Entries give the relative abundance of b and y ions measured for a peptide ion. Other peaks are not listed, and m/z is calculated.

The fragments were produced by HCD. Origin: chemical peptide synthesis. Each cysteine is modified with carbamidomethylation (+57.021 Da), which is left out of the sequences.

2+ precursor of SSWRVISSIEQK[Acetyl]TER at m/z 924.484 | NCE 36
(175.119, 60) = y1
(405.209, 9) = y3
(517.252, 28) = b4
(575.315, 9) = y4
(703.373, 36) = y5
(722.383, 7) = b12(2+)
(816.436, 9) = b7
(832.416, 9) = y6
(837.428, 10) = b14(2+)
(903.468, 24) = b8
(945.500, 7) = y7
(1016.552, 23) = b9
(1032.532, 24) = y8
(1119.564, 100) = y9
(1145.595, 58) = b10
(1232.648, 85) = y10
(1273.654, 22) = b11
(1331.717, 53) = y11
(1673.849, 8) = b14

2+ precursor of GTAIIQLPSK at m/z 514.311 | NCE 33
(147.113, 10) = y1
(159.076, 12) = b2
(230.114, 13) = b3
(234.145, 10) = y2
(331.198, 100) = y3
(343.198, 11) = b4
(399.758, 1) = y7(2+)
(444.282, 34) = y4
(456.282, 2) = b5
(572.340, 35) = y5
(685.424, 93) = y6
(798.508, 31) = y7
(869.545, 21) = y8

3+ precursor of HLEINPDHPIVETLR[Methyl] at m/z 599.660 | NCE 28
(189.135, 8) = y1
(251.150, 40) = b2
(302.219, 1) = y2
(380.193, 6) = b3
(403.266, 7) = y3
(421.261, 39) = y7(2+)
(478.733, 34) = b8(2+)
(489.790, 14) = y8(2+)
(493.277, 9) = b4
(527.259, 2) = b9(2+)
(532.309, 10) = y4
(547.304, 5) = y9(2+)
(583.801, 8) = b10(2+)
(595.830, 24) = y10(2+)
(607.320, 22) = b5
(631.377, 31) = y5
(633.336, 2) = b11(2+)
(652.852, 11) = y11(2+)
(697.857, 2) = b12(2+)
(709.394, 15) = y12(2+)
(744.461, 15) = y6
(773.915, 53) = y13(2+)
(804.923, 25) = b14(2+)
(819.400, 45) = b7
(830.457, 39) = y14(2+)
(841.514, 100) = y7
(956.458, 18) = b8
(978.573, 9) = y8
(1190.653, 7) = y10

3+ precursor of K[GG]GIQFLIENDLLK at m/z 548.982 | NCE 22
(147.113, 5) = y1
(260.197, 3) = y2
(271.158, 3) = b4(2+)
(344.692, 8) = b5(2+)
(366.200, 2) = y6(2+)
(401.235, 39) = b6(2+)
(413.251, 2) = b3
(422.742, 26) = y7(2+)
(457.777, 12) = b7(2+)
(479.284, 7) = y8(2+)
(488.308, 2) = y4
(522.298, 3) = b8(2+)
(541.309, 17) = b4
(552.819, 3) = y9(2+)
(579.319, 1) = b9(2+)
(602.351, 15) = y5
(636.833, 2) = b10(2+)
(688.378, 66) = b5
(693.375, 2) = b11(2+)
(731.393, 75) = y6
(749.917, 2) = b12(2+)
(801.462, 51) = b6
(844.477, 100) = y7
(914.546, 5) = b7
(957.562, 8) = y8
(1104.630, 3) = y9

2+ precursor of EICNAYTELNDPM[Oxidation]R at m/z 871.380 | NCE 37
(175.119, 28) = y1
(243.134, 11) = b2
(403.165, 11) = b3
(419.207, 100) = y3
(517.208, 4) = b4
(534.234, 7) = y4
(588.245, 11) = b5
(648.277, 11) = y5
(761.361, 13) = y6
(890.404, 7) = y7
(991.451, 17) = y8
(1154.515, 11) = y9
(1225.552, 4) = y10
(1339.595, 2) = y11

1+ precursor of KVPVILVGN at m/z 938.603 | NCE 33
(133.061, 23) = y1
(190.082, 19) = y2
(228.171, 25) = b2
(289.151, 28) = y3
(325.223, 32) = b3
(402.235, 45) = y4
(424.292, 30) = b4
(515.319, 28) = y5
(537.376, 72) = b5
(650.460, 85) = b6
(711.440, 100) = y7
(749.528, 85) = b7
(806.550, 23) = b8

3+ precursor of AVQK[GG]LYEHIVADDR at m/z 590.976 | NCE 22
(171.113, 27) = b2
(175.119, 5) = y1
(290.146, 34) = y2
(299.171, 14) = b3
(344.685, 1) = y6(2+)
(405.173, 4) = y3
(413.214, 10) = y7(2+)
(476.210, 27) = y4
(477.736, 7) = y8(2+)
(541.309, 8) = b4
(542.283, 17) = b8(2+)
(559.267, 33) = y9(2+)
(575.278, 33) = y5
(598.825, 28) = b9(2+)
(615.809, 35) = y10(2+)
(648.359, 26) = b10(2+)
(654.393, 10) = b5
(683.878, 4) = b11(2+)
(688.362, 10) = y6
(736.878, 72) = y11(2+)
(741.391, 21) = b12(2+)
(798.904, 2) = b13(2+)
(800.908, 100) = y12(2+)
(817.457, 2) = b6
(825.421, 2) = y7
(850.442, 2) = y13(2+)
(946.499, 3) = b7
(954.464, 1) = y8
(1083.558, 2) = b8

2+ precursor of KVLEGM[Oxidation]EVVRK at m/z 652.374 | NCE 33
(147.113, 7) = y1
(228.171, 25) = b2
(303.214, 9) = y2
(341.255, 18) = b3
(402.282, 11) = y3
(417.729, 7) = y7(2+)
(470.297, 12) = b4
(482.250, 5) = y8(2+)
(501.351, 14) = y4
(538.792, 37) = y9(2+)
(579.321, 11) = b10(2+)
(588.326, 51) = y10(2+)
(630.393, 14) = y5
(777.429, 7) = y6
(834.450, 63) = y7
(902.465, 4) = b8
(963.493, 56) = y8
(1001.534, 5) = b9
(1076.577, 100) = y9
(1157.635, 2) = b10
(1175.645, 26) = y10

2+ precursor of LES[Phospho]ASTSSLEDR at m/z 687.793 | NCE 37
(175.119, 65) = y1
(243.134, 33) = b2
(290.146, 30) = y2
(410.132, 8) = b3
(419.188, 17) = y3
(532.273, 18) = y4
(619.305, 55) = y5
(706.337, 85) = y6
(807.384, 77) = y7
(894.416, 100) = y8
(965.453, 37) = y9
(1132.452, 4) = y10

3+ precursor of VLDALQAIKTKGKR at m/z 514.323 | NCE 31
(175.119, 6) = y1
(213.160, 12) = b2
(328.187, 4) = b3
(360.235, 2) = y3
(451.301, 2) = y8(2+)
(488.330, 1) = y4
(515.330, 7) = y9(2+)
(571.872, 9) = y10(2+)
(589.378, 4) = y5
(607.391, 15) = y11(2+)
(664.904, 100) = y12(2+)
(717.473, 4) = y6
(721.446, 32) = y13(2+)
(830.557, 2) = y7
(901.594, 4) = y8
(1029.653, 2) = y9

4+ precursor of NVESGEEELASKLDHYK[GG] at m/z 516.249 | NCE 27
(214.119, 83) = b2
(261.156, 23) = y1
(343.161, 19) = b3
(424.219, 20) = y2
(430.193, 4) = b4
(459.246, 8) = y6(2+)
(502.762, 24) = y7(2+)
(525.927, 22) = y12(3+)
(538.280, 55) = y8(2+)
(544.934, 13) = y13(3+)
(561.278, 15) = y3
(573.944, 35) = y14(3+)
(594.822, 57) = y9(2+)
(616.257, 5) = b6
(616.958, 4) = y15(3+)
(659.344, 62) = y10(2+)
(676.305, 12) = y4
(723.865, 100) = y11(2+)
(745.300, 5) = b7
(751.354, 7) = b14(2+)
(788.386, 40) = y12(2+)
(789.389, 32) = y5
(816.897, 76) = y13(2+)
(860.413, 44) = y14(2+)
(917.484, 6) = y6
(1004.516, 9) = y7
(1075.553, 8) = y8